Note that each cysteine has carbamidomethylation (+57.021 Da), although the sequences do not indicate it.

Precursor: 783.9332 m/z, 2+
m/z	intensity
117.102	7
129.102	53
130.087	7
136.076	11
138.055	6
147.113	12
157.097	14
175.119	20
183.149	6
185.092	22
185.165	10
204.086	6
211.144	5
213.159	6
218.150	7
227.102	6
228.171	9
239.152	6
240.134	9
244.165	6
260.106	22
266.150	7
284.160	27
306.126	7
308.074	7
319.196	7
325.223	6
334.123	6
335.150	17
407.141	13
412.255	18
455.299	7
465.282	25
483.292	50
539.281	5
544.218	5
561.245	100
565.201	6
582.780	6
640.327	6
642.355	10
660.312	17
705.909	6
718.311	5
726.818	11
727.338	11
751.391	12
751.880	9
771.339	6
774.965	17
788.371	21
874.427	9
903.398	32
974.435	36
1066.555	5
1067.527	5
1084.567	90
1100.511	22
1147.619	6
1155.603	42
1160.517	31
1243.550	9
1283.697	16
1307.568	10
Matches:
1) SPVKAPLFSTGYTAK - 99%
Modifications: none
Formula: C73H115N17O21
Precursor mass error: +4.1 ppm
Explained intensity: 45%
Backbone bonds with an ion: 10 of 14
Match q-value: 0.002
From protein: Uncharacterized protein (100119862, A0A7M7GAV4)
Species: Nasonia vitripennis
Cleavage: one end was not made by the enzyme
Ion assignments:
117.102	7	unassigned
129.102	53	y(1)-H2O
130.087	7	y(1)-NH3
136.076	11	immonium Y
138.055	6	unassigned
147.113	12	y(1)
157.097	14	a(2)
175.119	20	unassigned
183.149	6	unassigned
185.092	22	b(2)
185.165	10	unassigned
204.086	6	unassigned
211.144	5	unassigned
213.159	6	unassigned
218.150	7	y(2)
227.102	6	unassigned
228.171	9	unassigned
239.152	6	unassigned
240.134	9	unassigned
244.165	6	unassigned
260.106	22	unassigned
266.150	7	b(3)-H2O
284.160	27	b(3)
306.126	7	unassigned
308.074	7	unassigned
319.196	7	y(3)
325.223	6	internal-PVK
334.123	6	unassigned
335.150	17	unassigned
407.141	13	unassigned
412.255	18	b(4)
455.299	7	a(5)
465.282	25	b(5)-H2O
483.292	50	b(5)
539.281	5	y(5)
544.218	5	unassigned
561.245	100	unassigned
565.201	6	unassigned
582.780	6	unassigned
640.327	6	y(6)
642.355	10	y(12) 2+
660.312	17	unassigned
705.909	6	unassigned
718.311	5	unassigned
726.818	11	unassigned
727.338	11	unassigned
751.391	12	unassigned
751.880	9	unassigned
771.339	6	unassigned
774.965	17	unassigned
788.371	21	unassigned
874.427	9	y(8)
903.398	32	unassigned
974.435	36	unassigned
1066.555	5	y(10)-H2O
1067.527	5	unassigned
1084.567	90	y(10)
1100.511	22	unassigned
1147.619	6	unassigned
1155.603	42	y(11)
1160.517	31	unassigned
1243.550	9	unassigned
1283.697	16	y(12)
1307.568	10	unassigned

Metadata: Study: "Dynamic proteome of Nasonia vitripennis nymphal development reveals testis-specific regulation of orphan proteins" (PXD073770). The sample is from Nasonia vitripennis. Protease: trypsin. Measurements were performed with Q Exactive HF as the instrument.